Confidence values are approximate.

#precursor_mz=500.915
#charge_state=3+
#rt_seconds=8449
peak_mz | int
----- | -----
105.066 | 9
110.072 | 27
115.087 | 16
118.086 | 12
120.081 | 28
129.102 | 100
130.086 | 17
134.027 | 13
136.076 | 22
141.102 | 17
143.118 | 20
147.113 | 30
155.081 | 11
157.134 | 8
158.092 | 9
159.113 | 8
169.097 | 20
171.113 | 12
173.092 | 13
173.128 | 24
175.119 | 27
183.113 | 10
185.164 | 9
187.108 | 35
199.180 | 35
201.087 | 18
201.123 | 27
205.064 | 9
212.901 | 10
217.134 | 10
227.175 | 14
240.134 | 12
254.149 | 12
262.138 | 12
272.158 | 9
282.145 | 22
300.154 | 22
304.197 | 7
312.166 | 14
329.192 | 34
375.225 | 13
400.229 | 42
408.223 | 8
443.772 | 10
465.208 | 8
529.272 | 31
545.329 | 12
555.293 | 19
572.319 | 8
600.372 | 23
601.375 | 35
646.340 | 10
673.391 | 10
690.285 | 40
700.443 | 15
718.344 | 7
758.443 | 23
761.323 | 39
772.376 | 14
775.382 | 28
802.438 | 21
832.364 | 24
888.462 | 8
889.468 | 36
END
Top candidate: QKAPFPAAC(+58.01)EAPGR - 0.99
Molecular formula: C65H101N19O20S | Monoisotopic mass: 1499.7191 Da | Species: Callithrix jacchus | Observed mass: 1499.723 Da | Order not fixed by the main ion series: Q1-F5, P12-G13
Peak identities: 400.229: y4, 690.285: y6, 761.323: y7, 329.192: y3, 529.272: y5, 120.081: b2-H2O++, 175.119: y1, 832.364: y8, 555.293: b5-NH3, 312.166: y3-NH3, 240.134: b2-NH3, 158.092: y1-NH3, 408.223: b4-NH3, 465.208: y9++, 572.319: b5

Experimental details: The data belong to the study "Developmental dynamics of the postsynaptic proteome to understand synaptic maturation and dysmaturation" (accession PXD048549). Species in the dataset: Callithrix jacchus and Mus musculus. The digestion used trypsin. The mass spectrometer used was Q Exactive HF-X, with HCD as the fragmentation method.